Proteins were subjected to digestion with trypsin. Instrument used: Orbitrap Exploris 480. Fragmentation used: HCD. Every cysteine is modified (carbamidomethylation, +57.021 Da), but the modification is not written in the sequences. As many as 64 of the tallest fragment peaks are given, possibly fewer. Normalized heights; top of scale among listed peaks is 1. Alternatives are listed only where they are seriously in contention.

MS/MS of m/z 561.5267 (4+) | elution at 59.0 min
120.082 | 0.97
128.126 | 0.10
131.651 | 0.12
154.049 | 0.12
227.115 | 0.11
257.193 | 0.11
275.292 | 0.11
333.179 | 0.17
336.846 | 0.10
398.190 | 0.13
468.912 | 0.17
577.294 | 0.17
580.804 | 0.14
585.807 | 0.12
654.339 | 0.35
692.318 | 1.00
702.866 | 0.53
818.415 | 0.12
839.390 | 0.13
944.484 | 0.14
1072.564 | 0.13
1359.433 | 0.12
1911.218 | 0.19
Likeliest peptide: SRWFDFPFTREEALQADK 90%
Monoisotopic mass: 2242.0807 Da
Precursor mass error: -1.3 ppm
Cleavages seen: 6 of 17
Observed mass: 2242.078 Da
Ion assignments: 333.179 -> y3+, 580.804 -> y10++, 654.339 -> y11++, 702.866 -> y12++, 468.912 -> y12+++, 577.294 -> b4+, 692.318 -> b5+, 839.390 -> b6+, 227.115 -> b2-NH3+, 120.082 -> F immonium